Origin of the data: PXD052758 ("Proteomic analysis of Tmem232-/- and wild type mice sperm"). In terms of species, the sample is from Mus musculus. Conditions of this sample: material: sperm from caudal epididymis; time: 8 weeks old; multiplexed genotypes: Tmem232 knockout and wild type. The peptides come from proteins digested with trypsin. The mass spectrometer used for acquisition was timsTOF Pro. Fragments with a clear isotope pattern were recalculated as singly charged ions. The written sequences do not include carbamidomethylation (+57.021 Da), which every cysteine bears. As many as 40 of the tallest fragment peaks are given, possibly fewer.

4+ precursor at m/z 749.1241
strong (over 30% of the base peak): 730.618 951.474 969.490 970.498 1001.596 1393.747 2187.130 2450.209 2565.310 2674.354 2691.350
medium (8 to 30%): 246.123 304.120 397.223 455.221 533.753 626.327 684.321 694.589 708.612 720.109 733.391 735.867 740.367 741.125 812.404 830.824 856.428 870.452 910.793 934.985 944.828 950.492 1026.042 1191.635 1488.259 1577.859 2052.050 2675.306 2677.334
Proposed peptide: GSGTQLFDHIAECLANFMDKLQIKEK
Est. probability: 90%
PTMs: only the fixed ones; Calculated monoisotopic mass: 2992.4787 Da; Explained intensity: 26%; Bonds covered: 7 of 25; Residues whose order the peaks leave open: G1-T4, Q5-L6, F7-H9, A11-C13, L14-A15, N16-M18, D19-K26
Identified fragments: 969.490 [y16++], 1001.596 [y8], 1026.042 [y17++], 1393.747 [y11], 1577.859 [y13], 2450.209 [y20], 2691.350 [y22]